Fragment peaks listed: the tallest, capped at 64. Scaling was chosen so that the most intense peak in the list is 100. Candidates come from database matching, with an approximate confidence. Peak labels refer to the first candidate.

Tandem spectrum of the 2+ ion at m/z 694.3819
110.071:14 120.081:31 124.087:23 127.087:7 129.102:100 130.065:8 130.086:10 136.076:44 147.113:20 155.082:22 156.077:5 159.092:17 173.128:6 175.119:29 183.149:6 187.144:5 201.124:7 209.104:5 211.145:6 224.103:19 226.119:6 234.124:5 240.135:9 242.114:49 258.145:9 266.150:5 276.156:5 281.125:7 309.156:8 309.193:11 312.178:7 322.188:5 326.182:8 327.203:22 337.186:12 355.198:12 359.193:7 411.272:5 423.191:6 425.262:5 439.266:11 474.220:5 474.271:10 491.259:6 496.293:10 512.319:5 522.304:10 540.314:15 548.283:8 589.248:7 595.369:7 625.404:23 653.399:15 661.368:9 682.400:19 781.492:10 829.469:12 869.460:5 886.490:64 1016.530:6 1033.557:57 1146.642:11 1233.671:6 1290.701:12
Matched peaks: 175.119 y1 +R | 312.178 y2 +H | 425.262 y3 +L | 595.369 y5 +VA | 682.400 y6 +S | 829.469 y7 +F | 886.490 y8 +G | 1033.557 y9 +F | 1146.642 y10 +L | 1233.671 y11 +S | 1290.701 y12 +G | 155.082 b2 +PG | 242.114 b3 +S | 355.198 b4 +L | 869.460 y8-NH3 | 1016.530 y9-NH3 | 224.103 b3-H2O | 337.186 b4-H2O | 127.087 a2 | 327.203 a4 | 173.128 int SL-CO | 201.124 int SL | 240.135 int GSL-H2O | 258.145 int GSL | 322.188 int ALH | 110.071 Imm-H | 120.081 Imm-F
Ranked matches: {"PGSLFGFSVALHR": "99%"}
Mods: none | Molecular formula: C65H98N18O16 | Error: +6.1 ppm | Source protein: Integrin alpha-7 (ITGA7, Q13683) | Position in protein: 48-60 | Organism: Homo sapiens | Neutral mass: 1386.749 Da | Order not shown by the fragments: V9-A10

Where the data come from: The sample originates from Homo sapiens. Recorded for this sample: clinical group: histologically normal; time: adult; material: rectum; extract: basic reversed-phase peptide fractionation; method: basic reversed-phase fractionation, LTQ Orbitrap Elite; fraction: 02. Which fragmentation method? HCD.